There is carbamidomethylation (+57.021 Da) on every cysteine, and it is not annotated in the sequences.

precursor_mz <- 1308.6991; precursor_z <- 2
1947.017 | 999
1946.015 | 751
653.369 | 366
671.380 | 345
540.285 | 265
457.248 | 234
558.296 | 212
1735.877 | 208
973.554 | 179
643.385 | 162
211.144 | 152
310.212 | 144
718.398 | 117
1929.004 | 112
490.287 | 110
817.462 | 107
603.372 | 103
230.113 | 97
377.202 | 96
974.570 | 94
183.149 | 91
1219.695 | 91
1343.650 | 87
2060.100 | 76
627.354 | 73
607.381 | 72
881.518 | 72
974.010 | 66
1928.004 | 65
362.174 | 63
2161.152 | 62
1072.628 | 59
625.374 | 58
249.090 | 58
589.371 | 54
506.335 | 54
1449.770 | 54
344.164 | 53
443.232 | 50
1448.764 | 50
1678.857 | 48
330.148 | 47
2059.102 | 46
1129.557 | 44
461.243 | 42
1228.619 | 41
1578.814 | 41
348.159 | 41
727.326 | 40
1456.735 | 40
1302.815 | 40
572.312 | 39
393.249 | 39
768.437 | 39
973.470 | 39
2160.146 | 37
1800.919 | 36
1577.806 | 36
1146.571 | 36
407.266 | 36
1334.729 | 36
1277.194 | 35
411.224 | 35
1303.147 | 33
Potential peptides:
- PLVM[+15.9949]TLPIGTENDFVGVVDILTEK - 0.99
Modifications: oxidation on M4
Elemental formula: C118H194N26O38S
Precursor error: +2.6 ppm
Bond coverage: 19 of 23
From protein: Elongation factor G 1 (fusA, P28371)
Taxon: Synechocystis sp.
Explained peaks: 377.202 [y3] | 490.287 [y4] | 603.372 [y5] | 718.398 [y6] | 817.462 [y7] | 973.554 [y9] | 1072.628 [y10] | 1219.695 [y11] | 1334.729 [y12] | 1448.764 [y13] | 1577.806 [y14] | 1678.857 [y15] | 1735.877 [y16] | 1946.015 [y18] | 2059.102 [y19] | 2160.146 [y20] | 211.144 [b2] | 310.212 [b3] | 457.248 [b4] | 558.296 [b5] | 671.380 [b6] | 768.437 [b7] | 881.518 [b8] | 1928.004 [y18-H2O] | 393.249 [b4-CH4SO] | 540.285 [b5-H2O] | 607.381 [b6-CH4SO] | 653.369 [b6-H2O] | 183.149 [a2] | 643.385 [a6] | 249.090 [int M[+15.9949]T] | 330.148 [int VM[+15.9949]T-H2O] | 344.164 [int M[+15.9949]TL-H2O] | 348.159 [int VM[+15.9949]T] | 362.174 [int M[+15.9949]TL] | 461.243 [int LVM[+15.9949]T] | 1449.770 [y13 M+1] | 1578.814 [y14 M+1] | 1929.004 [y18-H2O M+1] | 1947.017 [y18 M+1] | 2060.100 [y19 M+1] | 2161.152 [y20 M+1]

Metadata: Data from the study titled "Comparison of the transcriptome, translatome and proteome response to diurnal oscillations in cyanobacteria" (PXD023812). Organism: Synechocystis sp. PCC 6803 substr. GT-I. Experimental condition: strain: PCC 6803 substrain GT-I; material: cells; medium: BG-11; setting: turbidostat photobioreactor, artificial day-night light regime, 7% CO2. Digestion: trypsin. The spectra come from Q Exactive HF, and fragmentation was by HCD.